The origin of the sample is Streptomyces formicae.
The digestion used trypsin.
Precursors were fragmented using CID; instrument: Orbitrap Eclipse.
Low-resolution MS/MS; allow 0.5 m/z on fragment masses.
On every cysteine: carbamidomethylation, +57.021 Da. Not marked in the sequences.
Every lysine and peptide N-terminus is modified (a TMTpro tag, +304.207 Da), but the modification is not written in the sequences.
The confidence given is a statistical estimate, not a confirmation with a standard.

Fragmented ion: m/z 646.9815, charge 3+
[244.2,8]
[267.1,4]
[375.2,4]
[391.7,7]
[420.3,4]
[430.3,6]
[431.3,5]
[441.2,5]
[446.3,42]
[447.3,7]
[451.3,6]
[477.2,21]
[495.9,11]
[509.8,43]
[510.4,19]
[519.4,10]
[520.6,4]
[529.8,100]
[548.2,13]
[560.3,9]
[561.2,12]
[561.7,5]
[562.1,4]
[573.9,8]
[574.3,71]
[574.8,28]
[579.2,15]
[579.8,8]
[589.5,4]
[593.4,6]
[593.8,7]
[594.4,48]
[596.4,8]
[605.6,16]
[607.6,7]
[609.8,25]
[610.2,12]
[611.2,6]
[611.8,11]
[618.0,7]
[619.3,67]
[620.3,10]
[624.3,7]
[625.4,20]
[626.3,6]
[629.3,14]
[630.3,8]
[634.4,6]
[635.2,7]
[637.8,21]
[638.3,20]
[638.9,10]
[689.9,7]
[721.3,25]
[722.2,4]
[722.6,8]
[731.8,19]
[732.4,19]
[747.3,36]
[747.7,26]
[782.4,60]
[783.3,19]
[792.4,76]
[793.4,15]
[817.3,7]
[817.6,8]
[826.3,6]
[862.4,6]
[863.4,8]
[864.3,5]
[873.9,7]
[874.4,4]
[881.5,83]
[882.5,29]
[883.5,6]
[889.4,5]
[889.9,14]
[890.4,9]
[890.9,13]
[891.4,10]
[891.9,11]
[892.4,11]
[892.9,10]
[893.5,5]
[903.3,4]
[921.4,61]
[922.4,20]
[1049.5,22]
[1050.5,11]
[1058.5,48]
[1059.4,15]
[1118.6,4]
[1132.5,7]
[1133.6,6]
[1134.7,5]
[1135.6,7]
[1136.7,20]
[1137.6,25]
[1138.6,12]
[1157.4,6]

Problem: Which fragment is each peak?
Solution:
y3 +SLR: 375.2
y4 +A: 446.3
y6 +CD: 721.3
y7 +A: 792.4
y8 +E: 921.4
y9 +H: 1058.5
y9++: 529.8
y10++ +V: 579.2
y13++ +AAY: 731.8
b2 +GD: 477.2
b3 +A: 548.2
b4 +A: 619.3
b5 +Y: 782.4
b6 +V: 881.5
b7++ +H: 509.8
b8++ +E: 574.3
b9++ +A: 609.8
b10++ +C: 689.9
b11++ +D: 747.3
y4 M+1: 447.3
b4 M+1: 620.3
y6 M+1: 722.2
b5 M+1: 783.3
y7 M+1: 793.4
b6 M+1: 882.5
y8 M+1: 922.4
y9 M+1: 1059.4

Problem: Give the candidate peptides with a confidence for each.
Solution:
* GDAAYVHEACDASLR	99%

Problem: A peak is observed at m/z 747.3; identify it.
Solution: Ion: b11++. m/z: 747.3. Corresponds to the first 11 residues (GDAAYVHEACD), charge 2+.